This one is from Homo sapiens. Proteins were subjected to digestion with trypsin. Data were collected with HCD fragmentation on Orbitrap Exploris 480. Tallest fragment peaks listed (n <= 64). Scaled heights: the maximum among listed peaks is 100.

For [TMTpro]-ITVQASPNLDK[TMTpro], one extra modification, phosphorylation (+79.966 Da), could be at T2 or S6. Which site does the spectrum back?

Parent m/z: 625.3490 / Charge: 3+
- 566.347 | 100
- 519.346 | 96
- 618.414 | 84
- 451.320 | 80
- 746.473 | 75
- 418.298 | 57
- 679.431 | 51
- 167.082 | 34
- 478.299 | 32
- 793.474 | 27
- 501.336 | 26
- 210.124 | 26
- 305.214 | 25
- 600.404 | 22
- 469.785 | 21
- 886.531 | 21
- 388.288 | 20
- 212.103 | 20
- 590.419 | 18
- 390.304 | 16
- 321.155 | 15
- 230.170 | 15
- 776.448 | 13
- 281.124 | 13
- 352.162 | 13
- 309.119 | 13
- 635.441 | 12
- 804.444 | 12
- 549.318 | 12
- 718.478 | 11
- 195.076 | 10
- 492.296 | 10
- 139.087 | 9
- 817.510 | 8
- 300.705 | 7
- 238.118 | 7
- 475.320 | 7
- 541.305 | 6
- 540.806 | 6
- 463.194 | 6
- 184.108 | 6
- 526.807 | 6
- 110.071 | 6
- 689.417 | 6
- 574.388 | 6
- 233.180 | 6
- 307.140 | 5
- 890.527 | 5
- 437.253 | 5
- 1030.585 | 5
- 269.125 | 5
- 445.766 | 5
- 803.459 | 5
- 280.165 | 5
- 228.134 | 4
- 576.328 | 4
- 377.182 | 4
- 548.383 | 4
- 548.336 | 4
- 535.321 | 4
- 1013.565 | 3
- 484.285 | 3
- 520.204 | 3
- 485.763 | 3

b2 at 519.346, b3 at 618.414 and b4 at 746.473 can be explained by S6 but not by T2. Modified at S6: [TMTpro]-ITVQAS[Phospho]PNLDK[TMTpro].

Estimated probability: 0.99
Peak annotations: 184.108 = int PN-CO; 212.103 = int PN; 228.134 = int VQ; 305.214 = intact tag; 390.304 = a1; 418.298 = b1; 437.253 = y5-NH3^2+; 445.766 = y5^2+; 451.320 = y1; 501.336 = b2-H2O; 519.346 = b2; 548.336 = y2-H2O; 549.318 = y2-NH3; 566.347 = y2; 590.419 = a3; 600.404 = b3-H2O; 618.414 = b3; 679.431 = y3; 718.478 = a4; 746.473 = b4; 776.448 = y4-NH3; 793.474 = y4; 817.510 = b5; 886.531 = b6-H3PO4; 890.527 = y5; 1030.585 = y7-H3PO4